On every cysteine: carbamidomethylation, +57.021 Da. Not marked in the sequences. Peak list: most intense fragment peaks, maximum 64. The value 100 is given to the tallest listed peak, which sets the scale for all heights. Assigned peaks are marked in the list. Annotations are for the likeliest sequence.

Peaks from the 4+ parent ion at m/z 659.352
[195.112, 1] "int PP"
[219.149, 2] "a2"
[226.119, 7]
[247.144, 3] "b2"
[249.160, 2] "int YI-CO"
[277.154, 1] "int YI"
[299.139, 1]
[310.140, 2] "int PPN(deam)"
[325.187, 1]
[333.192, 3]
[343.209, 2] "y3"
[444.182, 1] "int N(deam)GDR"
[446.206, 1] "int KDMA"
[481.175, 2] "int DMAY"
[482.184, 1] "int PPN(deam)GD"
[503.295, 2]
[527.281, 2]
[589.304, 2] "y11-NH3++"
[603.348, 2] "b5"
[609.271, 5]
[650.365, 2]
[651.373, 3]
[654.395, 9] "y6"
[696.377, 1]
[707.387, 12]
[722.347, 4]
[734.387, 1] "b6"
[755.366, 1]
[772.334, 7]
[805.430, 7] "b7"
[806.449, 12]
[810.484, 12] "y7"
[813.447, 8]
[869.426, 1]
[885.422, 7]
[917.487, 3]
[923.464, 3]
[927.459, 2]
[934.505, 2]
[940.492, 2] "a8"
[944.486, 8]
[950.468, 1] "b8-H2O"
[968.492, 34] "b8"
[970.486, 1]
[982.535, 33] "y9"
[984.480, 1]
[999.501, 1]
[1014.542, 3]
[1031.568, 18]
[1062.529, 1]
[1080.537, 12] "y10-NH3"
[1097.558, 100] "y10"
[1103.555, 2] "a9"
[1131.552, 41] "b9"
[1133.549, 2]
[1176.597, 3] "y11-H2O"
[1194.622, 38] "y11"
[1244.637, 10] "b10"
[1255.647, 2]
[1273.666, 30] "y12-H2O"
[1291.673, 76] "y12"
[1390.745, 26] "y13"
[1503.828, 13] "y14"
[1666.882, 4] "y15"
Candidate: VFIKDMAYYIVPPN(deam)GDRPLTPAR, probable, 90%
Modified residues: deamidation on N14
Theoretical neutral mass: 2633.3676 Da
Bond coverage: 14 of 22
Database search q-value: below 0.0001
From protein: P-loop containing nucleoside triphosphate hydrolase protein (SMACR_08099, A0A8S8ZKT5)
Position in protein: 93-115
Species: Sordaria macrospora
Measured neutral mass: 2633.379 Da
Residues whose order the peaks leave open: V1-F2, I3-D5, G15-D16, P18-T20, P21-R23

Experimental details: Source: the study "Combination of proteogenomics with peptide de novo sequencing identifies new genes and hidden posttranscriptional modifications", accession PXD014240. Sample organism: Sordaria macrospora. Proteolysis was carried out with trypsin.